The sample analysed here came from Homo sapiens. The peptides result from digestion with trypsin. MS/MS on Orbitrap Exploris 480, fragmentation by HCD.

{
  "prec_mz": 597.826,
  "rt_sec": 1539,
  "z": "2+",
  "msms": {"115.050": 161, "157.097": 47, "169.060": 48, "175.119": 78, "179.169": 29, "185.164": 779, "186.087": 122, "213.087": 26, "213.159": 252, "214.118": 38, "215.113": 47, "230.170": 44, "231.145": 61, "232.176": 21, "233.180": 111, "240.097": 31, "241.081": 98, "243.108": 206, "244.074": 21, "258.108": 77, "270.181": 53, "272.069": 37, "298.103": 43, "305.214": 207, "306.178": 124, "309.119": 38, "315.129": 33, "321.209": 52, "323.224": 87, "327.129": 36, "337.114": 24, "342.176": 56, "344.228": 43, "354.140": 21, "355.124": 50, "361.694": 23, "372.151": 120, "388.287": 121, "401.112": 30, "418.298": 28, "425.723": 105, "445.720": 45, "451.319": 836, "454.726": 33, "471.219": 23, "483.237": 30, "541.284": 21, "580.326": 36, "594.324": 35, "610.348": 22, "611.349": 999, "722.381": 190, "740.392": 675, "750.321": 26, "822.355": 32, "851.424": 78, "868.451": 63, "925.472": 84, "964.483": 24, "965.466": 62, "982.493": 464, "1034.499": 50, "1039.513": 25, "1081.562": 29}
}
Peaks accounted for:
- 451.319: y_1 +K[TMTpro]
- 611.349: y_2 +C[Carbamidomethyl]
- 740.392: y_3 +E
- 868.451: y_4 +Q
- 925.472: y_5 +G
- 982.493: y_6 +G
- 1081.562: y_7 +V
- 541.284: y_7^2
- 213.159: b_2 +IV
- 270.181: b_3 +G
- 594.324: y_2-NH3
- 722.381: y_3-H2O
- 851.424: y_4-NH3
- 425.723: y_4-H2O^2
- 454.726: y_5-NH3^2
- 964.483: y_6-H2O
- 965.466: y_6-NH3
- 483.237: y_6-NH3^2
- 185.164: a_2
- 115.050: int. GG
- 157.097: int. VG
- 186.087: int. GQ
- 214.118: int. VGG
- 240.097: int. QE-H2O
- 243.108: int. GGQ
- 258.108: int. QE
- 315.129: int. GQE
- 342.176: int. VGGQ
- 372.151: int. GGQE
- 305.214: whole tag
Candidate: IVGGQEC[Carbamidomethyl]K[TMTpro]
How sure: 99%
Next best: none
Mods: carbamidomethylation on C7 and a TMTpro tag on K8
Matched intensity: 79%
Cleavages seen: 7 of 7
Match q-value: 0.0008
Protein: Coagulation factor X (F10, P00742)
Taxon: Homo sapiens